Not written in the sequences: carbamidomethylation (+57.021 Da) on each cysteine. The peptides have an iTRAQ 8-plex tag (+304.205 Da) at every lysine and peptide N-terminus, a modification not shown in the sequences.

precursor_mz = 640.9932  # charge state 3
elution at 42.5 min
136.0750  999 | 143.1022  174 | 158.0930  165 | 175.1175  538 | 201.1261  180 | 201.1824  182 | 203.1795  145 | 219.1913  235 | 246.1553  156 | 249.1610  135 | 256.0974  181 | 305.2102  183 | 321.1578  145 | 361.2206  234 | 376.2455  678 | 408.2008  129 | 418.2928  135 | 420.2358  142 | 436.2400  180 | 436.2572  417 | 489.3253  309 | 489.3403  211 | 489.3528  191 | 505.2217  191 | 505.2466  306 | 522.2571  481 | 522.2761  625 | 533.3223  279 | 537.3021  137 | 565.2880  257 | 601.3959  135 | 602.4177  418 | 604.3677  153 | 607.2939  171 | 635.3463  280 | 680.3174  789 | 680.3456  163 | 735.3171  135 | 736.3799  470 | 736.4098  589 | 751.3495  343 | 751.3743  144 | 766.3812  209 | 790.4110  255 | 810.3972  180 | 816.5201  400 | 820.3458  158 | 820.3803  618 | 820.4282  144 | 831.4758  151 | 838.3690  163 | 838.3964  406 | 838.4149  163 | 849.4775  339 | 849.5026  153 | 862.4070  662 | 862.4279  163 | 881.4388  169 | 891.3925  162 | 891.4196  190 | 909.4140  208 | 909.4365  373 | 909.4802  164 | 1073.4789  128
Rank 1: MEDASAYLTLPSYR
Estimated confidence: confident, 99%
Share of listed intensity explained: 45%
Cleavages seen: 11 of 13
Protein match: Dedicator of cytokinesis 2 (DOCK2, A0ABI7Z8K3)
Organism: Felis catus
Assignments: [(136.0750, "Y immonium"), (158.0930, "y(1)-NH3"), (175.1175, "y(1)"), (305.2102, "cleaved tag"), (321.1578, "y(2)-NH3"), (436.2572, "b(1)"), (505.2466, "y(4)-NH3"), (522.2761, "y(4)"), (537.3021, "a(2)"), (565.2880, "b(2)"), (635.3463, "y(5)"), (680.3174, "b(3)"), (736.4098, "y(6)"), (751.3495, "b(4)"), (810.3972, "a(5)"), (820.3803, "b(5)-H2O"), (831.4758, "y(7)-H2O"), (838.3964, "b(5)"), (849.4775, "y(7)"), (891.4196, "b(6)-H2O"), (909.4365, "b(6)")]

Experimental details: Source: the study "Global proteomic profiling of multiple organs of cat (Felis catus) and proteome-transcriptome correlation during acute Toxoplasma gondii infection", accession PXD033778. Origin (species): Felis catus. Recorded for this sample: time: 7 days post-infection. Cleavage enzyme: trypsin. The measurements were made on TripleTOF 5600.